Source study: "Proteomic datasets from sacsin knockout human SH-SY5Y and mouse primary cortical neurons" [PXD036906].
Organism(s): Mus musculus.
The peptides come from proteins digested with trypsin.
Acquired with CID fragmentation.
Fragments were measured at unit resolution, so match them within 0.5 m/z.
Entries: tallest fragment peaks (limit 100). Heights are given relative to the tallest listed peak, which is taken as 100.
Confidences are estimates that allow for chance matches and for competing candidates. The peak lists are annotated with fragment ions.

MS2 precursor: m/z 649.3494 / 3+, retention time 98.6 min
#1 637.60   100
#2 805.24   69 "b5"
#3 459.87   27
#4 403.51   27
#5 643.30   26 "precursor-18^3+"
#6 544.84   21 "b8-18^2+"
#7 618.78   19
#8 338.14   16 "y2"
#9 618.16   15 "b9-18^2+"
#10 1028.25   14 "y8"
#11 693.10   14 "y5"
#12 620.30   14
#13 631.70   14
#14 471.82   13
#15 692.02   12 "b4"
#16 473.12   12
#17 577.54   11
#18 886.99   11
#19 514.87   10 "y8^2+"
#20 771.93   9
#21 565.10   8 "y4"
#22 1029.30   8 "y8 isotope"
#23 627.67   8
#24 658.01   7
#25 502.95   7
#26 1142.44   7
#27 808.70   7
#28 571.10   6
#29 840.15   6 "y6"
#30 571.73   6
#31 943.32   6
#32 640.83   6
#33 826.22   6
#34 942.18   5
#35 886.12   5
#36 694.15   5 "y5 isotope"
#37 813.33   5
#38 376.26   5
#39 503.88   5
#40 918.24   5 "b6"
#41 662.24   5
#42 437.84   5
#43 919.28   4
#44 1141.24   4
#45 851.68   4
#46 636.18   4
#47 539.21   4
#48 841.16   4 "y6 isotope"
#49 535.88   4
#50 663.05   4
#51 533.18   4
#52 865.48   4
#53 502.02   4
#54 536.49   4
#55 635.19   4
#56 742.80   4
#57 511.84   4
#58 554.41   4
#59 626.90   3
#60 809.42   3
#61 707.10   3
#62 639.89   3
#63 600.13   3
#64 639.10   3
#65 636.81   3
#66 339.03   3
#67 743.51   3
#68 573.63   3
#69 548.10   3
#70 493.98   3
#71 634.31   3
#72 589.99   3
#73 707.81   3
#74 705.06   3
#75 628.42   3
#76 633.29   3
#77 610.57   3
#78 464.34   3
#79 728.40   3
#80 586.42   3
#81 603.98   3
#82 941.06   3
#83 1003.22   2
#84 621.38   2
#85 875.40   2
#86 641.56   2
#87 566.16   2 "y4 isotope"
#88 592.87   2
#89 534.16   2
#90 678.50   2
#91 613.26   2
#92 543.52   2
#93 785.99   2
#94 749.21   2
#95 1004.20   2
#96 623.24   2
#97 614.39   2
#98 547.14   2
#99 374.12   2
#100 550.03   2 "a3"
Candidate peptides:
#1 (tmt)-FSNNIISTFQNLYR: 0.99
Chemical formula: C86[13C]4H137N22[15N]O25 | Precursor error: +0.2 ppm | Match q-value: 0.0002 | Source protein: SR-related and CTD-associated factor 8 (Scaf8, Q6DID3) | Protein positions: 88-101 | Organism: Mus musculus | Neutral mass: 1945.026 Da | Order not shown by the fragments: F1-N4, S7-T8, N11-L12, Y13-R14